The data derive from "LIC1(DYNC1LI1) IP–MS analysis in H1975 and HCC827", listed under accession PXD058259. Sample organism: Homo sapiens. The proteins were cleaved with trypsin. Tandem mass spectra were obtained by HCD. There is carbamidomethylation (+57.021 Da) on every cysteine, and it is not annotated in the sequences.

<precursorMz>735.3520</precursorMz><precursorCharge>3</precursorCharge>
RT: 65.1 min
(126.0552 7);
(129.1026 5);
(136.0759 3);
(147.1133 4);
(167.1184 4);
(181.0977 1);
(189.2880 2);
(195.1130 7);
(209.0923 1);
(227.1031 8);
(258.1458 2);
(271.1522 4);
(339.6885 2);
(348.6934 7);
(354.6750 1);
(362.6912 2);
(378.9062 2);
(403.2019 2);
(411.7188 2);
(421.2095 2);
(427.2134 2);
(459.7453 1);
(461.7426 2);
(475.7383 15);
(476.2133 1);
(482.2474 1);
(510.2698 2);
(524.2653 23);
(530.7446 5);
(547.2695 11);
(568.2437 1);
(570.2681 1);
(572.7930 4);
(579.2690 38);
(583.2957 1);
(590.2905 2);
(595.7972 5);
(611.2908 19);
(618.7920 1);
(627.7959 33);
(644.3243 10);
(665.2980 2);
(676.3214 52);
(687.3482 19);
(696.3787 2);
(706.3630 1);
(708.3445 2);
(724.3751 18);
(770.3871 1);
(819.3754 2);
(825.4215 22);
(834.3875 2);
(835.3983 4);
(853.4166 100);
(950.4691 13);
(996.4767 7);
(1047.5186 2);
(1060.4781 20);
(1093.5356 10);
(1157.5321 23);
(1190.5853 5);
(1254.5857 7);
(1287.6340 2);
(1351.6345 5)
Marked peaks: 147.1133 is y(1) +K | 590.2905 is y(4) +PW(diox)Q | 687.3482 is y(5) +P | 834.3875 is y(6) +M(ox) | 1060.4781 is y(8) +PE | 530.7446 is y(8)^2+ | 1157.5321 is y(9) +P | 579.2690 is y(9)^2+ | 1254.5857 is y(10) +P | 627.7959 is y(10)^2+ | 1351.6345 is y(11) +P | 676.3214 is y(11)^2+ | 271.1522 is b(3) +GGR | 482.2474 is b(5) +PN | 611.2908 is b(6) +E | 724.3751 is b(7) +I | 362.6912 is b(7)^2+ | 853.4166 is b(8) +E | 427.2134 is b(8)^2+ | 950.4691 is b(9) +P | 475.7383 is b(9)^2+ | 1047.5186 is b(10) +P | 524.2653 is b(10)^2+ | 572.7930 is b(11)^2+ +P | 129.1026 is y(1)-H2O | 258.1458 is y(2)-NH3 | 476.2133 is y(3)-NH3 | 770.3871 is y(6)-CH4SO | 996.4767 is y(8)-CH4SO | 1093.5356 is y(9)-CH4SO | 547.2695 is y(9)-CH4SO^2+ | 570.2681 is y(9)-H2O^2+ | 1190.5853 is y(10)-CH4SO | 595.7972 is y(10)-CH4SO^2+ | 618.7920 is y(10)-H2O^2+ | 1287.6340 is y(11)-CH4SO | 644.3243 is y(11)-CH4SO^2+ | 706.3630 is b(7)-H2O | 835.3983 is b(8)-H2O | 583.2957 is a(6) | 696.3787 is a(7) | 825.4215 is a(8) | 167.1184 is internal PP-CO | 195.1130 is internal PP | 209.0923 is internal EP-H2O | 227.1031 is internal EP | 421.2095 is internal EPPP | 568.2437 is internal PPPEM(ox) | 665.2980 is internal PPPPEM(ox)
What it could be:
1. GGRPNEIEPPPPEM(ox)PPW(diox)QK (confidence 0.90)
Modifications: oxidation on M14 and dioxidation on W17; Calculated mass: 2203.0368 Da; Explained intensity: 93%; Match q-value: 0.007